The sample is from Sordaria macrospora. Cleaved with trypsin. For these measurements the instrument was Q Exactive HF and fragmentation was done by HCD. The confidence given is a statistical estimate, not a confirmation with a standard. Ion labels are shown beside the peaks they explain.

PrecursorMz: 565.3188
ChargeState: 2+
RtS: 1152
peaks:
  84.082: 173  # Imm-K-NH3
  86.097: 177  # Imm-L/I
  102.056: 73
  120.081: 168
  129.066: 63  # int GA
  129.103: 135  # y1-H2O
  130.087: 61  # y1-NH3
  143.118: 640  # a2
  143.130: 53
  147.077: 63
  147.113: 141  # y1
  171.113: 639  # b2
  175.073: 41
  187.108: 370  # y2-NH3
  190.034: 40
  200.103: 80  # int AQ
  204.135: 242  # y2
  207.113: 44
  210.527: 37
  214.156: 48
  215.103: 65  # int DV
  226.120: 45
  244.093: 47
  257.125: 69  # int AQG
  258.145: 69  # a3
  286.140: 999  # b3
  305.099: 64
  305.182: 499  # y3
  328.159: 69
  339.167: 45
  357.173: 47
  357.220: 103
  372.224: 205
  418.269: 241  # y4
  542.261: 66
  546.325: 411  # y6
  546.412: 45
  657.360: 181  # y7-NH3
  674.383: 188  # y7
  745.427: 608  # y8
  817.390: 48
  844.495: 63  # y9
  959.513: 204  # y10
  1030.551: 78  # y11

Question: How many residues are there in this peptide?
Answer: 12 residues.

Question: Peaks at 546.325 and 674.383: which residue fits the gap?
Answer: The interval measures 128.058 and matches glutamine (Q), residue mass 128.059.

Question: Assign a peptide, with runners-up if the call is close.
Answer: VADVAQGAITGK - high

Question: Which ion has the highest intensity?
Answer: m/z 286.140 is b3: the first 3 residues (VAD), charge 1+.

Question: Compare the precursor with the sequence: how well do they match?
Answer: The deviation from the calculated m/z of 565.3142 is +8.1 ppm.

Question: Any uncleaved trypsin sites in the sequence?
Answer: Zero.